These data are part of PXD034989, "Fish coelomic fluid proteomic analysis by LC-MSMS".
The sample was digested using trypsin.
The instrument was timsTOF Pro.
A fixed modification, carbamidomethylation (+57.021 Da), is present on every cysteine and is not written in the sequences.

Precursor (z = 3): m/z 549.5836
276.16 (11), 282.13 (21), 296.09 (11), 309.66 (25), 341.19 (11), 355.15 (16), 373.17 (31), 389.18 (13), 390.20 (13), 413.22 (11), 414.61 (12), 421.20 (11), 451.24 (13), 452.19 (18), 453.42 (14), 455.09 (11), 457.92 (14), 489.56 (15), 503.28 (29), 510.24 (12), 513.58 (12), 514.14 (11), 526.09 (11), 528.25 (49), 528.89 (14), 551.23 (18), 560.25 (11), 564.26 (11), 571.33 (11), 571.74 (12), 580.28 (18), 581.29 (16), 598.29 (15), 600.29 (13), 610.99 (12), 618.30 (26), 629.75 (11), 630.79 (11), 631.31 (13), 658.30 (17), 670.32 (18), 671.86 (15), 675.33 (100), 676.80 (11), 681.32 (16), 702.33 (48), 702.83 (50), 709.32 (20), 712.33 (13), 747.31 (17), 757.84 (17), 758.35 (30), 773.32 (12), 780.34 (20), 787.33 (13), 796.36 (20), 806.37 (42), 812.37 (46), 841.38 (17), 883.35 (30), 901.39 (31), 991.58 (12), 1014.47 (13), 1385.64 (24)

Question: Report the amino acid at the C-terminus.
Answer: Residue: lysine (K).

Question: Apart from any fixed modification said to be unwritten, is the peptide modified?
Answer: No, nothing to report.

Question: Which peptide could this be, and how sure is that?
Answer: DQQRPSEMGDINEK (prob. 99%)

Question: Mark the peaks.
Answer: 675.33 [y6], 702.83 [y12^2+ M+1], 528.25 [b4], 702.33 [y12^2+], 806.37 [y7], 373.17 [y3-NH3], 758.35 [y13-NH3^2+ M+1], 503.28 [y4], 618.30 [y5], 309.66 [y5^2+], 1385.64 [y12-H2O], 658.30 [y6-NH3], 841.38 [b7], 757.84 [y13-NH3^2+], 390.20 [y3], 712.33 [b6], 510.24 [b4-H2O], 560.25 [y10^2+], 276.16 [y2], 421.20 [b7^2+]

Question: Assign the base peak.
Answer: The ion at m/z 675.33 is y6, corresponding to the last 6 residues (GDINEK), charge 1+.